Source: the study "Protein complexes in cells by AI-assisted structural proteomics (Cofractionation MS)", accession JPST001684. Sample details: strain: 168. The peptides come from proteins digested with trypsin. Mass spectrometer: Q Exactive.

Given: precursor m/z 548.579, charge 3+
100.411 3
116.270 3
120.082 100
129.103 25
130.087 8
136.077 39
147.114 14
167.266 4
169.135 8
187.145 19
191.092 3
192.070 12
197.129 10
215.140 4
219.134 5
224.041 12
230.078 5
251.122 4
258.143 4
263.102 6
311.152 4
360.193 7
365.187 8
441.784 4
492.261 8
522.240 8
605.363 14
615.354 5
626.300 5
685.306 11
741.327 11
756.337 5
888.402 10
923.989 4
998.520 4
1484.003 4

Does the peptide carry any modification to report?
No modifications to list.

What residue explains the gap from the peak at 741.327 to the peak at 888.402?
The observed gap, 147.075, agrees with the residue mass of phenylalanine (F), 147.068.

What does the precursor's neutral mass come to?
The neutral mass is 1642.715 Da, from (m/z − 1.00728) × 3.

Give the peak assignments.
147.114 y1 +K, 365.187 y3 +SM, 626.300 y5 +NF, 741.327 y6 +D, 888.402 y7 +F, 522.240 b4, 685.306 b5 +Y, 756.337 b6 +A, 129.103 y1-H2O, 130.087 y1-NH3, 230.078 DN internal, 263.102 FD internal, 120.082 imm. F, 136.077 imm. Y

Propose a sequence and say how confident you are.
KMFDYAFDNFSMK
Confidence: almost certain
Close rivals: -

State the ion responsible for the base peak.
It is imm. F at m/z 120.082: the immonium ion of phenylalanine.

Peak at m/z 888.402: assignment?
m/z 888.402: y7, the last 7 residues (FDNFSMK), charge 1+.

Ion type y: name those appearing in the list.
y1, y3, y5, y6 and y7.